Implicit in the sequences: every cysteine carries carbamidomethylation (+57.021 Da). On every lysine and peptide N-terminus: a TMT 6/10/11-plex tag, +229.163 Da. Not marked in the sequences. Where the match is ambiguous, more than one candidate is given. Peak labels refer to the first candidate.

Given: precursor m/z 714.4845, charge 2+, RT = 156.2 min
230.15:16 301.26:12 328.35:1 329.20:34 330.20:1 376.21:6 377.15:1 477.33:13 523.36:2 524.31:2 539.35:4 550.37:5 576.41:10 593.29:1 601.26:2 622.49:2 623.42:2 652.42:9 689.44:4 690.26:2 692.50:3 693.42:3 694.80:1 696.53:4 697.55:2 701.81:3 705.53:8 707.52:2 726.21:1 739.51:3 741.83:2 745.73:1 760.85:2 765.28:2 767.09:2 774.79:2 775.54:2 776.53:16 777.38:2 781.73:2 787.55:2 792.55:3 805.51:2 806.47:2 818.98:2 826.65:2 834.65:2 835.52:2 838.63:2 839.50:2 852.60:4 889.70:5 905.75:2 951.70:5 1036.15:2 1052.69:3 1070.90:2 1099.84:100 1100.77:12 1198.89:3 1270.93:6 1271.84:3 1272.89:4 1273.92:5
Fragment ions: 376.21 y1 +K | 477.33 y2 +T | 576.41 y3 +V | 689.44 y4 +I | 776.53 y5 +S | 889.70 y6 +I | 1099.84 y8 +PL | 550.37 y8^2 | 329.20 b1 +V | 539.35 b3 +PL | 652.42 b4 +I | 739.51 b5 +S | 852.60 b6 +I | 951.70 b7 +V | 1052.69 b8 +T | 301.26 a1 | 705.53 precursor-18^2 | 377.15 y1 M+1 | 690.26 y4 M+1 | 777.38 y5 M+1 | 1100.77 y8 M+1
Best hit: VPLISIVTK, probability 99%
Modified residues: only the fixed ones
Formula: C62[13C]8H124N12[15N]2O16
Calculated mass: 1426.9529 Da
Mass error: +1.1 ppm
Share of listed intensity explained: 70%
Measured neutral mass: 1426.954 Da

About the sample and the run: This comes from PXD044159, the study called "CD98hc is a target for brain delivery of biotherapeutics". The origin of the sample is Homo sapiens. The study engineers an Fc-based transport vehicle binding CD98hc (SLC3A2) to carry antibodies across the blood-brain barrier, and characterises its kinetics and biodistribution in knock-in mice and cynomolgus monkeys. These runs are TMT-multiplexed proteomics of isolated brain vessels (capillaries), likely used to profile membrane transporter targets such as CD98hc at the blood-brain barrier. The runs are two TMT sets, each split into 8 high-pH fractions. The protease used was trypsin. MS instrument: Orbitrap Fusion | fragmentation: CID. Fragment m/z values are accurate only to about 0.5.